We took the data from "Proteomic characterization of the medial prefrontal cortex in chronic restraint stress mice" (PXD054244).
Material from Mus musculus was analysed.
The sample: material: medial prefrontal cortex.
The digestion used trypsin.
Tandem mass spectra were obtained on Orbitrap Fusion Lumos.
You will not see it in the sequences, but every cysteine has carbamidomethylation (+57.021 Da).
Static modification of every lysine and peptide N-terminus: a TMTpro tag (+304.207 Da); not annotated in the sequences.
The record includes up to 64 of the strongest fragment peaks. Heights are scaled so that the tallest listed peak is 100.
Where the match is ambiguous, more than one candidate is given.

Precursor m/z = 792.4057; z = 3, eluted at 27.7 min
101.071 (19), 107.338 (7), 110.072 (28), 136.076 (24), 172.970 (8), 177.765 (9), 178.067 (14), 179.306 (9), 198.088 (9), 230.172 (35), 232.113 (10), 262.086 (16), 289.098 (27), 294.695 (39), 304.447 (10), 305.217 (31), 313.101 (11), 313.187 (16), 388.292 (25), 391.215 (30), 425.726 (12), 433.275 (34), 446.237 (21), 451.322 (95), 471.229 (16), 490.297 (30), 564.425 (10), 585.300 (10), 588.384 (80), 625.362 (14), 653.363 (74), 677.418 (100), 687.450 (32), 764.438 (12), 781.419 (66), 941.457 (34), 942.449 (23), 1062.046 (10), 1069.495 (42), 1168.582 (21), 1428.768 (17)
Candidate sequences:
#1 QGYQCQVCTCVVHK (confidence 99%)
Modifications: only the fixed ones | Chemical formula: C88[13C]14H165N25[15N]4O29S3 | Calculated mass: 2374.1841 Da | Mass error: +4.7 ppm | Explained intensity: 59% | Measured neutral mass: 2374.195 Da | Order not shown by the fragments: Q6-V7, C8-V11
Marked peaks: 451.322: y_1, 588.384: y_2, 294.695: y_2 2+, 687.450: y_3, 433.275: b_1, 490.297: b_2, 653.363: b_3, 781.419: b_4, 941.457: b_5, 1168.582: b_7, 625.362: a_3, 262.086: internal-CT, 289.098: internal-QC, 101.071: Q immonium, 110.072: H immonium, 136.076: Y immonium, 305.217: whole tag